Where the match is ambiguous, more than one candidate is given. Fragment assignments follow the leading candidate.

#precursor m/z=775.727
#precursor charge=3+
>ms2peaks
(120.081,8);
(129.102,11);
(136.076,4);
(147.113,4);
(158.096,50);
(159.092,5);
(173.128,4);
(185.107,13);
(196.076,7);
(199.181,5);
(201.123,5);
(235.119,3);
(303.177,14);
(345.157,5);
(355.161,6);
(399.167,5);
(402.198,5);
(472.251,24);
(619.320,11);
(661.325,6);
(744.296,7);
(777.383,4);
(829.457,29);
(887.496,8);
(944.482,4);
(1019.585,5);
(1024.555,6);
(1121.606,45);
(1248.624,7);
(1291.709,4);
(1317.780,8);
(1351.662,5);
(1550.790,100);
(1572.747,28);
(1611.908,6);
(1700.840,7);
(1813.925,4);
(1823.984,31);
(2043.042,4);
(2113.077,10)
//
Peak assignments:
- imm(F), 120.081
- y1-H2O, 129.102
- y1, 147.113
- imm(W), 159.092
- a1, 185.107
- b3, 399.167
- y4, 472.251
- y5, 619.320
- y7, 829.457
- y8, 944.482
- y14, 1572.747
- y15, 1700.840
- y16, 1813.925
- y19, 2113.077
Call: (+26.02)-WADIIKPGC(+57.02)VNTDPIFPNNK [0.85]; alternatively something unlisted [0.15]
Mods: an acetaldehyde adduct on the N-terminus and carbamidomethylation on C9 | Calculated mass: 2324.1623 Da | Matched intensity: 32% | Bond coverage: 10 of 19 | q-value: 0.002 | Order not fixed by the main ion series: A2-D3, P7-T12, P14-I15, P17-N19

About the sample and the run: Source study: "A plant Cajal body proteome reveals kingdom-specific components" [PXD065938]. The sample analysed here came from Nicotiana benthamiana. Sample conditions: material: leaf nuclear fractions and isolated Cajal bodies; extract: fluorescence-activated sorted nuclei and particles, crosslink reversed; method: label-free, Orbitrap Exploris 480, top20 HCD; pooled peak list. Digestion enzyme: trypsin. Fragment m/z values are singly charged equivalents where a charge could be assigned, and as recorded otherwise.